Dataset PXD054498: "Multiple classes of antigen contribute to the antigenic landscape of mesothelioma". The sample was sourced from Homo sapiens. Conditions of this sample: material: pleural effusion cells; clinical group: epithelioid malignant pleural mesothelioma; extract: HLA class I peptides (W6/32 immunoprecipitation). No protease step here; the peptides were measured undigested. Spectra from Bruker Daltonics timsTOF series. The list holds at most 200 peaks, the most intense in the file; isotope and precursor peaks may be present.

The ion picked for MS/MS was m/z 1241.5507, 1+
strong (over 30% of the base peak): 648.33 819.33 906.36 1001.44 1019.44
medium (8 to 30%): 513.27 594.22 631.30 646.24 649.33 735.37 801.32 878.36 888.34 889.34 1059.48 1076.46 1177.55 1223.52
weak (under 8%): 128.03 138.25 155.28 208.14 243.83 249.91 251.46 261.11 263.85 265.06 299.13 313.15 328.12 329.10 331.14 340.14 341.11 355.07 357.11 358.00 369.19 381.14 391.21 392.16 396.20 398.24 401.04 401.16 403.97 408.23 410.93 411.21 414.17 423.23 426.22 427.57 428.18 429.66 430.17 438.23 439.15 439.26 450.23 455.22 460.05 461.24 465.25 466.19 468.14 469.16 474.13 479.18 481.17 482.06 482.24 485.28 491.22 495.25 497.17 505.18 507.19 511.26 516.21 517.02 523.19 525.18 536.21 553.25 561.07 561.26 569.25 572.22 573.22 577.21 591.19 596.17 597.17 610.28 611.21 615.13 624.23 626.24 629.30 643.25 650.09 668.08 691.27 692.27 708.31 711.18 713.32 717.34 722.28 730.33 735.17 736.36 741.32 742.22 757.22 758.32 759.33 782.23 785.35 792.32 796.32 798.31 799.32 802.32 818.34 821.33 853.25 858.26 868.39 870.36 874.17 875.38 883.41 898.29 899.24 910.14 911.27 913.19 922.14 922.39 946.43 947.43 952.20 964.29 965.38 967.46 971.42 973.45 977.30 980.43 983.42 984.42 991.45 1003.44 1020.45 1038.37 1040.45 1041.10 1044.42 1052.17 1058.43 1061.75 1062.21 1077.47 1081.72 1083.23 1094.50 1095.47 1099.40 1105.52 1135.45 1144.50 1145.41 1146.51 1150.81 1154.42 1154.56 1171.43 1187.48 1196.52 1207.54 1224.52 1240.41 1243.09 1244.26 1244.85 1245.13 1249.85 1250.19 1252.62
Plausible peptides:
- PYMDSPQSIGF - 0.99
Modified residues: none | Calculated mass: 1240.5434 Da | Mass error: -0.0 ppm | Backbone bonds with an ion: 9 of 10 | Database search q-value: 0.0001 | Organism: Homo sapiens | Measured neutral mass: 1240.543 Da | Order not shown by the fragments: Y2-M3
What each peak is: b9 = 1019.44, b9-H2O = 1001.44, y6 = 648.33, b7 = 819.33, b8 = 906.36, y7 = 735.37, b5 = 594.22, b8-H2O = 888.34, precursor-H2O = 1223.52, b10 = 1076.46, b7-H2O = 801.32, b8-H2O iso1 = 889.34, a8 = 878.36, y6-NH3 = 631.30, y6 iso1 = 649.33, a9 = 991.45, b4 = 507.19, b6 = 691.27, y7 iso1 = 736.36, precursor-H2O iso1 = 1224.52, int YMDS = 497.17, int DSPQ = 428.18, b6 iso1 = 692.27, int SPQ = 313.15, b7-H2O iso1 = 802.32, y10 = 1144.50, b10 iso1 = 1077.47, b9 iso1 = 1020.45, b3 = 392.16